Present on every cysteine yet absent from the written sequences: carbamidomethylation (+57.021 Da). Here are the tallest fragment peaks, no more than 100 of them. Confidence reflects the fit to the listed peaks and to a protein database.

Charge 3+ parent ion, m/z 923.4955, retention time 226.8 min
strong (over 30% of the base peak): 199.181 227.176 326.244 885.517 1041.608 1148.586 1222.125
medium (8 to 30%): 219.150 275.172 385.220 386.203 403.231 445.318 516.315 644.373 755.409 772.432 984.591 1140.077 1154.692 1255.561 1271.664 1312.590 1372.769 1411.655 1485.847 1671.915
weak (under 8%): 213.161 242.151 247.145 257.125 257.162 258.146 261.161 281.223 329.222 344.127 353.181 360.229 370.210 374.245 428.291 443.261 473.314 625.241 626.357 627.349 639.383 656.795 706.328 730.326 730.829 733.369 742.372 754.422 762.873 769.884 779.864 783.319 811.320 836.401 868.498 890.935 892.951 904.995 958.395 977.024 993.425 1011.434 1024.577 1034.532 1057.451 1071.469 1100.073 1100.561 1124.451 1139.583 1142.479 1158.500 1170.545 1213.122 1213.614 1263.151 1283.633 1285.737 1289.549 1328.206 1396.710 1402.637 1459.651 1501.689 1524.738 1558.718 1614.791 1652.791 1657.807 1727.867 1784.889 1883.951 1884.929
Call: LLVFPMDGSHWLSMLGVIQQLQQK
Probability: 99%
Alternative assignments: none
Chemical formula: C127H202N32O33S2
Precursor error: +3.4 ppm
Matched intensity: 82%
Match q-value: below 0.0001
Neutral mass: 2767.465 Da
Order not shown by the fragments: P5-M6, G8-S9, Q23-K24
Fragment annotation: 275.172 -> y(2)+ | 403.231 -> y(3)+ | 516.315 -> y(4)+ | 644.373 -> y(5)+ | 772.432 -> y(6)+ | 885.517 -> y(7)+ | 443.261 -> y(7)++ | 984.591 -> y(8)+ | 1041.608 -> y(9)+ | 1154.692 -> y(10)+ | 1285.737 -> y(11)+ | 1372.769 -> y(12)+ | 1485.847 -> y(13)+ | 1671.915 -> y(14)+ | 904.995 -> y(15)++ | 977.024 -> y(17)++ | 1034.532 -> y(18)++ | 1148.586 -> y(20)++ | 1222.125 -> y(21)++ | 1271.664 -> y(22)++ | 1328.206 -> y(23)++ | 227.176 -> b(2)+ | 326.244 -> b(3)+ | 473.314 -> b(4)+ | 1283.633 -> b(11)+ | 1396.710 -> b(12)+ | 742.372 -> b(13)++ | 1614.791 -> b(14)+ | 1727.867 -> b(15)+ | 1784.889 -> b(16)+ | 892.951 -> b(16)++ | 1883.951 -> b(17)+ | 257.162 -> y(2)-H2O+ | 258.146 -> y(2)-NH3+ | 385.220 -> y(3)-H2O+ | 386.203 -> y(3)-NH3+ | 627.349 -> y(5)-NH3+ | 755.409 -> y(6)-NH3+ | 868.498 -> y(7)-NH3+ | 1024.577 -> y(9)-NH3+ | 1139.583 -> y(20)-H2O++ | 1140.077 -> y(20)-NH3++ | 1213.122 -> y(21)-H2O++ | 1213.614 -> y(21)-NH3++ | 1263.151 -> y(22)-NH3++ | 733.369 -> b(13)-H2O++ | 199.181 -> a(2)+ | 445.318 -> a(4)+ | 213.161 -> int LV | 219.150 -> int VF-CO | 242.151 -> int IQ | 247.145 -> int VF | 257.125 -> int QQ | 344.127 -> int PMD | 360.229 -> int LVF | 370.210 -> int IQQ | 625.241 -> int PMDGSH

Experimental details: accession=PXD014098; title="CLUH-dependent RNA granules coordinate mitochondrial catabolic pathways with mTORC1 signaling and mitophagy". Biological source: Mus musculus. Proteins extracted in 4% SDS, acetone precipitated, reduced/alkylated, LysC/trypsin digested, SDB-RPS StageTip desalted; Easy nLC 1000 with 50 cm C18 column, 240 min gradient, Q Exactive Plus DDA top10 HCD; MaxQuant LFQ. Sample conditions: material: primary hepatocytes; genotype: liver-specific Cluh knockout. Cleavage enzyme: trypsin. Which fragmentation method? HCD.